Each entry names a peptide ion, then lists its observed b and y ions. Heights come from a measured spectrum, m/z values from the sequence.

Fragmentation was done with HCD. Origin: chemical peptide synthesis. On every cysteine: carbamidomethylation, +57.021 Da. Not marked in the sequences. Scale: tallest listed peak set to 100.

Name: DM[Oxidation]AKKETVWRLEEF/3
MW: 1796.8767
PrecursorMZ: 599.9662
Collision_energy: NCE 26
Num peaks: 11
166.086 100 y1
263.070 15 b2
295.129 8 y2
460.231 23 b8++
631.322 8 b10++
693.357 15 y5
752.385 38 b12++
768.414 31 y12++
816.906 85 b13++
879.436 54 y6
978.504 8 y7

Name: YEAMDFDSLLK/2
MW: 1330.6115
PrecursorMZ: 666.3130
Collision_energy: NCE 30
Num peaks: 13
147.113 5 y1
260.197 4 y2
293.113 63 b2
364.150 28 b3
373.281 3 y3
460.313 9 y4
484.742 2 y8++
575.340 6 y5
722.408 15 y6
837.435 35 y7
968.476 30 y8
1039.513 100 y9
1168.555 14 y10

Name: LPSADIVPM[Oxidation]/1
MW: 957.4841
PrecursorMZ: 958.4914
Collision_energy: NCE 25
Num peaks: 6
263.106 25 y2
362.174 8 y3
484.240 13 b5
597.324 24 b6
696.393 100 b7
793.445 2 b8